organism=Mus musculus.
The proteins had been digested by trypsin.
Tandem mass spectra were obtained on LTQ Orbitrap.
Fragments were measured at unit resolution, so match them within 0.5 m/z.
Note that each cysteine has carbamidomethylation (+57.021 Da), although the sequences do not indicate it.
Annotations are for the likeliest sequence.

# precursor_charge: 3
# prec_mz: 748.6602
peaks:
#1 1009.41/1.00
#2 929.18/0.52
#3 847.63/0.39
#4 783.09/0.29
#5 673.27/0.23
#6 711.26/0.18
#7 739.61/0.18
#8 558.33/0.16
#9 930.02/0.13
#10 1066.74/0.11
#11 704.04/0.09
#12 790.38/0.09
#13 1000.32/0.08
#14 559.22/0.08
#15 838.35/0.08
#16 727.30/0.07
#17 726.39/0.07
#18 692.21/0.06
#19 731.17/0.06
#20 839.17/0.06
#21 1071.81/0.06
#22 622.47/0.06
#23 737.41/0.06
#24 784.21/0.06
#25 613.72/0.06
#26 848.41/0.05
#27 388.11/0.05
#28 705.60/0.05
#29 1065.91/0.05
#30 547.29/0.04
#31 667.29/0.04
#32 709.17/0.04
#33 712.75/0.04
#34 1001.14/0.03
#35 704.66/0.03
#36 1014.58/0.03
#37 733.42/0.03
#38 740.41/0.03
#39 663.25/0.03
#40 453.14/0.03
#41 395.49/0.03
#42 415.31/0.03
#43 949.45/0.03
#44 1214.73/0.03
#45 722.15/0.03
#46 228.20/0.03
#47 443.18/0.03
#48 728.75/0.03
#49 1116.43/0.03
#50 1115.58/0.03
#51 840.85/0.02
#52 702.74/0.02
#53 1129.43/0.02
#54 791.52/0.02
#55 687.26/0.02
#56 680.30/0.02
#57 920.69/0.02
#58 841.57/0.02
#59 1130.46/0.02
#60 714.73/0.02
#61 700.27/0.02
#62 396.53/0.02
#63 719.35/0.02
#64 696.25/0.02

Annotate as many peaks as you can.
m/z 228.20: b2
m/z 388.11: b3
m/z 558.33: y9^2
m/z 622.47: y10^2
m/z 663.25: b5-17
m/z 673.27: y16^3
m/z 680.30: b5
m/z 704.04: y11^2
m/z 711.26: y17^3
m/z 783.09: y13^2
m/z 790.38: y6
m/z 791.52: y6 13C
m/z 838.35: b7
m/z 847.63: y14^2
m/z 929.18: y15^2
m/z 1009.41: y16^2
m/z 1065.91: y17^2
m/z 1115.58: y9
m/z 1129.43: b9

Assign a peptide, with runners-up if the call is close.
* INCYEASYQPLDPDKCDR (99%)